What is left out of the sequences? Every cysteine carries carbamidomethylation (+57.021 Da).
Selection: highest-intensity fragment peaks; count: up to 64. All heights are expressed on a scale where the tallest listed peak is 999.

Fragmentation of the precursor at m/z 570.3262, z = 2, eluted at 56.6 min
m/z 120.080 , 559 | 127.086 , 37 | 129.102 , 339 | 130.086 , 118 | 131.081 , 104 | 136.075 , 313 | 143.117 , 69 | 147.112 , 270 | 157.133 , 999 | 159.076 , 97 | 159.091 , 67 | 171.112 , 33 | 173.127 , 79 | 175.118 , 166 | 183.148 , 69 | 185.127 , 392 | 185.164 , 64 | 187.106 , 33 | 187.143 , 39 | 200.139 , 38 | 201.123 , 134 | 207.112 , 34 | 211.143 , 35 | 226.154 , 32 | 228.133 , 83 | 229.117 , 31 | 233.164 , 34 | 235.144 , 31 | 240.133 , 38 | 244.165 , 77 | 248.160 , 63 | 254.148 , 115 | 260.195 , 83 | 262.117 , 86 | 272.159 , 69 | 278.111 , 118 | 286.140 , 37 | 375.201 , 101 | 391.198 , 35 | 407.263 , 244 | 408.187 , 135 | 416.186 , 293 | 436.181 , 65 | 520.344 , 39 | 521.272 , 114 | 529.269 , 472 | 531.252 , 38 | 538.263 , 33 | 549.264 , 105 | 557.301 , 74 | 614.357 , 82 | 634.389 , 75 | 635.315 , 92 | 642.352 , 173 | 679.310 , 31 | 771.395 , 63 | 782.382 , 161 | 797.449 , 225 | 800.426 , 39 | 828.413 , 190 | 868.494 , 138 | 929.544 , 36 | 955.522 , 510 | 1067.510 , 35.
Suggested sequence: ALSAYNIFIK
Posterior probability: 0.99
Chemical formula: C55H86N12O14
Monoisotopic mass: 1138.6386 Da
Share of listed intensity explained: 64%
Cleavages seen: 8 of 9
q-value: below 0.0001
Observed mass: 1138.638 Da
Fragment matches: 157.133 is a2 | 120.080 is immonium F | 955.522 is y8 | 185.127 is b2 | 129.102 is y1-H2O | 136.075 is immonium Y | 147.112 is y1 | 407.263 is y3 | 797.449 is y6 | 868.494 is y7 | 201.123 is int(LS) | 130.086 is y1-NH3 | 278.111 is int(YN) | 254.148 is b3-H2O | 131.081 is int(SA-CO) | 375.201 is int(NIF) | 159.076 is int(SA) | 260.195 is y2 | 228.133 is int(NI) | 173.127 is int(LS-CO) | 244.165 is a3 | 634.389 is y5 | 272.159 is b3 | 436.181 is int(SAYN) | 520.344 is y4 | 200.139 is int(NI-CO) | 391.198 is int(YNI) | 538.263 is int(YNIF)

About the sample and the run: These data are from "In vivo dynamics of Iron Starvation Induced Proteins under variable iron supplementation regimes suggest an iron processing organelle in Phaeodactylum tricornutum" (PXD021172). The biological source of the sample is Phaeodactylum tricornutum. Sample details: material: cells. The digest was prepared with trypsin. Run on Q Exactive Plus.